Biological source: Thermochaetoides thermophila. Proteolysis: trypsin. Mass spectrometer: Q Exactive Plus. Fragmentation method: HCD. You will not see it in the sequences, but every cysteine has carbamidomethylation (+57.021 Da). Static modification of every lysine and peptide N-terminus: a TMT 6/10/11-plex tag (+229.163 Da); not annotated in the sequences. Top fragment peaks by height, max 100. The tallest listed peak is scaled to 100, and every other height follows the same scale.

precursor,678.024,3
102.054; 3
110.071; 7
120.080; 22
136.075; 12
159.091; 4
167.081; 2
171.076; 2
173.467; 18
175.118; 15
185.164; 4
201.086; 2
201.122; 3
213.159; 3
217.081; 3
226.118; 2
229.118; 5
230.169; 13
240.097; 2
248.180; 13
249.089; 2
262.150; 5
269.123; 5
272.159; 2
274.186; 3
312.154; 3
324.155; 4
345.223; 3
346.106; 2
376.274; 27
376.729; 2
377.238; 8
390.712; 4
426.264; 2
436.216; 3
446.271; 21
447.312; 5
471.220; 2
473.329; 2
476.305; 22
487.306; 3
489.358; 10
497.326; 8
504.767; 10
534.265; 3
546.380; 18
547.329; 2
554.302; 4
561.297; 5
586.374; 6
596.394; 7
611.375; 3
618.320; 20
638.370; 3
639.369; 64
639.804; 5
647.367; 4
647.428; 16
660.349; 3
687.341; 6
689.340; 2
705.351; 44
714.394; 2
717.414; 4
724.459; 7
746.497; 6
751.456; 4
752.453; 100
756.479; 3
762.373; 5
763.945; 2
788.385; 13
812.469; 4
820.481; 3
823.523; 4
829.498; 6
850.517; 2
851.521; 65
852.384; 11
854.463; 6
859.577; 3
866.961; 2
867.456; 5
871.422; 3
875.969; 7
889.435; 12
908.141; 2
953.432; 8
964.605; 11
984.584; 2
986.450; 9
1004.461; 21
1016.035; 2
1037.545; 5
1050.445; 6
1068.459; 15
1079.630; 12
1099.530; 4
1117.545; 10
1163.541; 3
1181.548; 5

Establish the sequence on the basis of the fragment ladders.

Taking the precursor at m/z 678.024 with its charge of 3+, we get a neutral mass of 2031.050 Da.

y series, read from the C-terminus, beginning at water plus a proton (19.018):
y1 175.118: +156.100 = R
y2 274.186: +99.068 = V
y3 345.223: +71.037 = A
y4 446.271: +101.048 = T
y5 561.297: +115.026 = D
y6 618.320: +57.023 = G
y7 705.351: +87.031 = S
y8 852.384: +147.033 = M(+15.99)
y9 953.432: +101.048 = T
y10 1068.459: +115.027 = D
y11 1181.548: +113.089 = L/I
Gap from the last y ion to MH+: 850.51 = an open gap

b series (read from the N-terminus; start 1.007, a proton):
b1 377.238: +376.231 = F with the terminal +229.16
b2 476.305: +99.067 = V
b3 639.369: +163.064 = Y
b4 752.453: +113.084 = L/I
b5 851.521: +99.068 = V
b6 964.605: +113.084 = L/I
b7 1079.630: +115.025 = D

The spectrum matches FVYLVLDTM(ox)SGDTAVR, whose calculated mass is 2031.055 Da. The ladders do not distinguish L from I.

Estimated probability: 99%
Marked peaks:
120.080,immonium F
136.075,immonium Y
175.118,y1
185.164,int LV-CO
201.122,int LD-CO
213.159,int LV
217.081,int DT
229.118,int LD
230.169,cleaved tag
249.089,int TM(ox)
272.159,int TAV
274.186,y2
345.223,y3
377.238,b1
446.271,y4
476.305,b2
561.297,y5
611.375,a3
618.320,y6
639.369,b3
687.341,y7-H2O
705.351,y7
724.459,a4
752.453,b4
788.385,y8-CH4SO
823.523,a5
851.521,b5
852.384,y8
889.435,y9-CH4SO
953.432,y9
964.605,b6
1004.461,y10-CH4SO
1050.445,y10-H2O
1068.459,y10
1079.630,b7
1117.545,y11-CH4SO
1163.541,y11-H2O
1181.548,y11
Further peaks fit a co-eluting peptide: GSLVMVDGDVTIDQWVTAEGTQR/4 at m/z 677.35, with b3 487.306, b4 586.374, b5 717.414, y7 762.373